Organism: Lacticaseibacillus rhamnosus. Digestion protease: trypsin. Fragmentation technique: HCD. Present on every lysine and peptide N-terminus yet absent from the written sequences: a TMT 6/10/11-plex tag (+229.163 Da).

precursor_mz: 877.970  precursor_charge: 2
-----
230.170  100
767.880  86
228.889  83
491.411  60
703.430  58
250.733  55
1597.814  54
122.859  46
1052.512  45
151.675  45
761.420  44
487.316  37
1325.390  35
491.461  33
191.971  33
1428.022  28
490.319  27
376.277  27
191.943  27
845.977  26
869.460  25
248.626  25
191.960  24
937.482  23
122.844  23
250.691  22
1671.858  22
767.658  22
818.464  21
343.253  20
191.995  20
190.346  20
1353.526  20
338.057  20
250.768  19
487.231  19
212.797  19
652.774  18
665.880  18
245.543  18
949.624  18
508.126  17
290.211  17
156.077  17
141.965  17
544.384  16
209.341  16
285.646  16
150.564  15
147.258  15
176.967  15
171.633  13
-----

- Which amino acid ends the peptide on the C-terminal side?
  Lysine, i.e. K.

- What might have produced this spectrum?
    ITESNYDNVNK (confidence 99%)

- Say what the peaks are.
  230.170: tag ion
343.253: b1
376.277: y1
490.319: y2
703.430: y4
818.464: y5
869.460: p-NH3(2+)
937.482: b6
1052.512: b7

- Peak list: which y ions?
  y1, y2, y4 and y5.

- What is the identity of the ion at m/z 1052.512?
  For m/z 1052.512, the assignment is b7: the first 7 residues (ITESNYD), charge 1+.

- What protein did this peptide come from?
  FMN-binding domain-containing protein (BWR10_11045, A0A0E3CLJ0), residues 209 to 219.